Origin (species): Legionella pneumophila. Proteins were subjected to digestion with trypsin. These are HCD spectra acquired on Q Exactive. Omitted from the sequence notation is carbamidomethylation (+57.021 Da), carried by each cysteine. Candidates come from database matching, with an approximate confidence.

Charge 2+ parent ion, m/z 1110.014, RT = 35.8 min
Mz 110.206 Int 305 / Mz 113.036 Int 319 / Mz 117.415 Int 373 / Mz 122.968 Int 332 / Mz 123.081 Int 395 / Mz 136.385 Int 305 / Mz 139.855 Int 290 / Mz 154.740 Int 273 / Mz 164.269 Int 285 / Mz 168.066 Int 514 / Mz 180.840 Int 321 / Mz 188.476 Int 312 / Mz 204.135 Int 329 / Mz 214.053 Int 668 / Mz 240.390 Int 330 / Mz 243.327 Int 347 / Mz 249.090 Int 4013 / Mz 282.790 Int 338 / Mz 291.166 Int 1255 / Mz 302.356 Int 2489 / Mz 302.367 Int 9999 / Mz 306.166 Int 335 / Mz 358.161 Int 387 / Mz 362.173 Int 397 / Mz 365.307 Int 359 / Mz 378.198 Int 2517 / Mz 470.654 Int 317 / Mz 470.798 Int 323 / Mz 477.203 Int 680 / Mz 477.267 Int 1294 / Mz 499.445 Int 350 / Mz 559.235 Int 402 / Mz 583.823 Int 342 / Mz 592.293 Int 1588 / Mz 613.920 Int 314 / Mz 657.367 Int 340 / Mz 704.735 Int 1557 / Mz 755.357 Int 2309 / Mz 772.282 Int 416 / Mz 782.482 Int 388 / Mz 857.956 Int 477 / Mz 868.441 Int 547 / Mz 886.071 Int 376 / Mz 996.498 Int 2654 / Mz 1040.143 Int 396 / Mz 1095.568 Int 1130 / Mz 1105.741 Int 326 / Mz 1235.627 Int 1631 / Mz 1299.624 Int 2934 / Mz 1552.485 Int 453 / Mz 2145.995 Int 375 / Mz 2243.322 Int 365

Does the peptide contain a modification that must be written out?
Yes: oxidation on M2 and oxidation on M10.

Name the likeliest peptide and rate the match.
TM(ox)IDSNEIGM(ox)VGAIYDVSSGK (firm)

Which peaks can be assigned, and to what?
y2 (204.135); b2 (249.090); y3 (291.166); b3 (362.173); y4 (378.198); b4 (477.203); y5 (477.267); y6 (592.293); y7 (755.357); y8 (868.441); y10 (996.498); y11 (1095.568); y13-CH4SO (1235.627); y13 (1299.624)

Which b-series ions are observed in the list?
b2, b3 and b4.